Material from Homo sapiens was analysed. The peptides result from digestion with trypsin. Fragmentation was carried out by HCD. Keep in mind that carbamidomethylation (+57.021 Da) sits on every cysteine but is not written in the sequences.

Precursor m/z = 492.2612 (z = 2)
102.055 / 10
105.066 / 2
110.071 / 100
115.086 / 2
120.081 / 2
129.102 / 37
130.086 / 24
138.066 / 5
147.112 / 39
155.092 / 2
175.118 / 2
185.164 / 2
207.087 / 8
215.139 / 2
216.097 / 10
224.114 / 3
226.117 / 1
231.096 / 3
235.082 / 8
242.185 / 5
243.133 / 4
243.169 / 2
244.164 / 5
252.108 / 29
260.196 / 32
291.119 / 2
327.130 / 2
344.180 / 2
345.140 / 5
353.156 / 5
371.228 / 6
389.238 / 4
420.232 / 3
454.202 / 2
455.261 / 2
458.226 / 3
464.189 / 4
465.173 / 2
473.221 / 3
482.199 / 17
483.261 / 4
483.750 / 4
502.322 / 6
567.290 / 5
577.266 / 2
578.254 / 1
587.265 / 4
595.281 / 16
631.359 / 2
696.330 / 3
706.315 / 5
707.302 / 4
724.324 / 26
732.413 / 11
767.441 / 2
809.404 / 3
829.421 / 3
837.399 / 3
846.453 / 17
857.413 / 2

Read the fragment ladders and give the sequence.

The uncharged mass of the precursor at m/z 492.2612 (2+) is 982.508 Da.

For the y series, read from the C-terminus and start from water plus a proton (19.018):
y1 147.112: +128.094 = K
y2 260.196: +113.084 = L/I
y3 389.238: +129.042 = E
y4 502.322: +113.084 = L/I
y5 631.359: +129.037 = E
y6 732.413: +101.054 = T
y7 846.453: +114.040 = N
Remainder from the last y ion to MH+: 137.06 = H

The b series goes from the N-terminus, and its starting value is a proton (1.007):
b2 252.108: +251.101 = a gap that could be H + N
b3 353.156: +101.048 = T
b4 482.199: +129.043 = E
b5 595.281: +113.082 = L/I
b6 724.324: +129.043 = E
b7 837.399: +113.075 = L/I
Final b -> MH+ less water: 128.11 = K

This spectrum was matched to HNTEIELK, which has a computed mass of 982.508 Da. The masses do not tell L from I, so that choice is not read from the ladders.

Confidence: 99%
Peak annotations:
ion	m/z
y1+	147.112
y2+	260.196
y3+	389.238
y4+	502.322
y5+	631.359
y6+	732.413
y7+	846.453
b2+	252.108
b3+	353.156
b4+	482.199
b5+	595.281
b6+	724.324
b7+	837.399
y1-H2O+	129.102
y1-NH3+	130.086
y2-H2O+	242.185
y2-NH3+	243.169
y3-H2O+	371.228
y7-NH3+	829.421
b2-NH3+	235.082
b4-H2O+	464.189
b4-NH3+	465.173
b5-H2O+	577.266
b5-NH3+	578.254
b6-H2O+	706.315
b6-NH3+	707.302
a2+	224.114
a4+	454.202
a5+	567.290
a6+	696.330
p-NH3++	483.750
EI-CO internal	215.139
NT internal	216.097
TE internal	231.096
EI internal	243.133
NTE-H2O internal	327.130
TEI internal	344.180
NTE internal	345.140
NTEI internal	458.226
TEIE internal	473.221
imm E	102.055
imm H	110.071